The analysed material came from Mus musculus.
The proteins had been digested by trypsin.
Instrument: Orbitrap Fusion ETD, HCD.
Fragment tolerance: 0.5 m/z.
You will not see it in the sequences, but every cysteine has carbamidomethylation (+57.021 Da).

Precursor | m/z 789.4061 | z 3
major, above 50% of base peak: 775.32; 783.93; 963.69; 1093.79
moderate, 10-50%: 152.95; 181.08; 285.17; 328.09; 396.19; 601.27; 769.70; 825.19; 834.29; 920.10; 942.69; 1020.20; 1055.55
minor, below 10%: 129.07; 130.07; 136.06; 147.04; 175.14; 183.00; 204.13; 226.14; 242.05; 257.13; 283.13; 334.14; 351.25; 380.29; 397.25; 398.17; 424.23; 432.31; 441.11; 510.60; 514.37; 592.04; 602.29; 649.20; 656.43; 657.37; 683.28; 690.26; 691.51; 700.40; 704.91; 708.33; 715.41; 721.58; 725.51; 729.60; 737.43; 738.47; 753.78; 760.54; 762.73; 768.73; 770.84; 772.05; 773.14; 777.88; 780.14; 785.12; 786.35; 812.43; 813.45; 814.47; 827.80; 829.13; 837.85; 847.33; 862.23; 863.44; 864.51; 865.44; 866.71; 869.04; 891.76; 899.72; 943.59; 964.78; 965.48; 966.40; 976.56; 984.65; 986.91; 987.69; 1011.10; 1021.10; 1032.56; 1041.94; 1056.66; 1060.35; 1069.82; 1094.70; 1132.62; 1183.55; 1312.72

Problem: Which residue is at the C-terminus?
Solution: K = lysine.

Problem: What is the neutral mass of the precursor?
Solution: Applying (m/z − 1.00728) × 3 yields 2365.196 Da.

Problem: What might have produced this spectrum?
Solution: [Carbamyl]-HFISGDEPKEKLELVSYFGK
Probability: 85%

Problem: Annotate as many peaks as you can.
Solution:
y1 147.04
y2 204.13
y3 351.25
y4 514.37
y5 601.27
y7 813.45
y9 1055.55
y11 1312.72
y13 2+ 769.70
y16 2+ 920.10
y17 2+ 963.69
y18 2+ 1020.20
y19 2+ 1093.79
b1 181.08
b2 328.09
b10 1183.55
b11 2+ 656.43
y1-H2O 129.07
y3-NH3 334.14
a1 152.95
y14-H2O 2+ or b14-H2O 2+ 825.19
y14 2+ or b14 2+ 834.29
Imm-Y 136.06
y5 M+1 602.29
y7 M+1 814.47
y9 M+1 1056.66

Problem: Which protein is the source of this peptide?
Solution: 2',3'-cyclic-nucleotide 3'-phosphodiesterase (Cnp, P16330), residues 224 to 243.